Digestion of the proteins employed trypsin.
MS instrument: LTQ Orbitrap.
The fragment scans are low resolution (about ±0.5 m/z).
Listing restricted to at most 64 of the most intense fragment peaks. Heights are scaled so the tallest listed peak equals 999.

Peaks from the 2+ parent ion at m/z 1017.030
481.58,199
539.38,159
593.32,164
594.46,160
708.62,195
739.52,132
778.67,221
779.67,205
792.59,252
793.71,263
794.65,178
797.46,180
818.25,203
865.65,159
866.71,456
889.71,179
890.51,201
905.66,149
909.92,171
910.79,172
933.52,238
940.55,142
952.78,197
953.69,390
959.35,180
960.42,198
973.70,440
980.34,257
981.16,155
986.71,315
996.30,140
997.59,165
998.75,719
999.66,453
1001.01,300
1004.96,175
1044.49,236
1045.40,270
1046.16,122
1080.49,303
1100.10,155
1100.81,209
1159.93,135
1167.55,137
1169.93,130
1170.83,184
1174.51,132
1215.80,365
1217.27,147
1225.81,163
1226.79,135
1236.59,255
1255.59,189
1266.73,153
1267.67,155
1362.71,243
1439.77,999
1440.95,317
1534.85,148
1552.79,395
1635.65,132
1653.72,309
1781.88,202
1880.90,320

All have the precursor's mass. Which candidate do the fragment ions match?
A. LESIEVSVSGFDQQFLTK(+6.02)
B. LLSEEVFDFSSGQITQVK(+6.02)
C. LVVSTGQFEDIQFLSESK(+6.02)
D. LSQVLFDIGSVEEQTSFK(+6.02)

Option B, LLSEEVFDFSSGQITQVK(+6.02). Matched b and y ions per candidate: 3 for A, 18 for B, 4 for C and 4 for D.

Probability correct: 99%
Peak identities: 1439.77: b13 | 866.71: y8 | 1552.79: b14 | 953.69: y9 | 1215.80: y11 | 1880.90: b17 | 1440.95: b13 isotope | 1653.72: b15 | 1080.49: b9 | 1236.59: b11-H2O | 1362.71: y12 | 933.52: b8 | 1100.81: y10 | 1781.88: b16 | 481.58: y4 | 905.66: a8 | 1534.85: b14-H2O | 1167.55: b10